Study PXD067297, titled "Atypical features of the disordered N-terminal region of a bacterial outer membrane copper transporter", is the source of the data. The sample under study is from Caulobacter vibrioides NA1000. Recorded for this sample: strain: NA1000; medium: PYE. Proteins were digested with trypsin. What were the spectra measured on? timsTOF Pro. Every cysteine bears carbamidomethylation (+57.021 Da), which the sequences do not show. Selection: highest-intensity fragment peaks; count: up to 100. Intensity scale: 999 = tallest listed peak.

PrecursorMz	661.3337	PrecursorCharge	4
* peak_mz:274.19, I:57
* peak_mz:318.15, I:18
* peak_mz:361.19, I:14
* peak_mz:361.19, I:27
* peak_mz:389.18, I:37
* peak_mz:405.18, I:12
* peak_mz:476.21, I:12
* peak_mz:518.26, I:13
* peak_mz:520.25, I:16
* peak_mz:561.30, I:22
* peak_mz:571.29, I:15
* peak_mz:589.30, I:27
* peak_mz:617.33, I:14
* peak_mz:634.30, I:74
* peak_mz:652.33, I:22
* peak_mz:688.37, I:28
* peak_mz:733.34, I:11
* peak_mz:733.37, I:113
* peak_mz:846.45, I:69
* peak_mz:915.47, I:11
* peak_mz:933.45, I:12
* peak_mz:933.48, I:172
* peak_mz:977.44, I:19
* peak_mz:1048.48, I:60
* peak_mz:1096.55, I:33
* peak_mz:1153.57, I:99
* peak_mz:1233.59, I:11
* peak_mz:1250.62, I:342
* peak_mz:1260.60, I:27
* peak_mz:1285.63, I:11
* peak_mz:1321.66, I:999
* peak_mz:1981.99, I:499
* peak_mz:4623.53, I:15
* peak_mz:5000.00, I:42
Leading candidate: AFQEDHLLPQAAAIWSASM(ox)RDIR - 45%
Precursor neutral mass: 2641.306 Da
Assignments: int. FQE (405.18), b4 (476.21), b12-H2O++ (652.33), y5-H2O (688.37), y8-H2O (933.45), b11-NH3 (1233.59), b11 (1250.62), b12 (1321.66)
Apparently also in the isolation window: APGYSLVNMDVR/2 at m/z 661.33, with y2 (274.19), b4 (389.18), y4 (520.25), b6 (589.30), y5 (634.30), y6 (733.37), y7 (846.45), y8 (933.48), b10 (1048.48), y9 (1096.55), y10 (1153.57)